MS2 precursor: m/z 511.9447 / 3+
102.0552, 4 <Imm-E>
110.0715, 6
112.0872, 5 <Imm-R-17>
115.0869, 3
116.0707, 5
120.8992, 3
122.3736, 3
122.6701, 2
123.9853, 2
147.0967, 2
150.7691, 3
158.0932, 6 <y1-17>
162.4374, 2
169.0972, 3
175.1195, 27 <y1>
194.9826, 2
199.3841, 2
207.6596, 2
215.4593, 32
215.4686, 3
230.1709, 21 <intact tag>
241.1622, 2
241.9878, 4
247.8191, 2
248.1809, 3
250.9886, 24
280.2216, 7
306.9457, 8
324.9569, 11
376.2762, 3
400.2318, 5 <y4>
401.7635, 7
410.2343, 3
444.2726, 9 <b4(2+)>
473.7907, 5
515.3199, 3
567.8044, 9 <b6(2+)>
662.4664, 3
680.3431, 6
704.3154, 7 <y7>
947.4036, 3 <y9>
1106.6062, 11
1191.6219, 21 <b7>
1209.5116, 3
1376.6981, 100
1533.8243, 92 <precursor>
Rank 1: [TMT6plex]-K[TMT6plex]NEGSC[Carbamidomethyl]GPAR
Match confidence: firm, 99%
Theoretical neutral mass: 1532.8135 Da | Precursor mass error: -0.8 ppm | Backbone bonds with an ion: 6 of 9 | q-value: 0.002 | Protein: StAR-related lipid transfer protein 7, mitochondrial (STARD7, Q9NQZ5) | Residues: 357-366 | Organism: Homo sapiens | Stretches of unproven order: N2-E3, S5-C6, P8-A9

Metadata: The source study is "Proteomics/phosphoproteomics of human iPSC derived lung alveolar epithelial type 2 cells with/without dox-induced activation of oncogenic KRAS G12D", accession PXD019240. The sample is from Homo sapiens. Recorded for this sample: strain: iPSC line with NKX2-1 GFP and SFTPC tdTomato reporters; material: iPSC-derived alveolar epithelial type 2 cells; genotype: doxycycline-inducible KRAS G12D in AAVS1; extract: whole proteome; tmt mix: doxycycline vs vehicle. The digesting enzyme was trypsin. Acquired on Q Exactive HF-X. Fragments with a clear isotope pattern were recalculated as singly charged ions.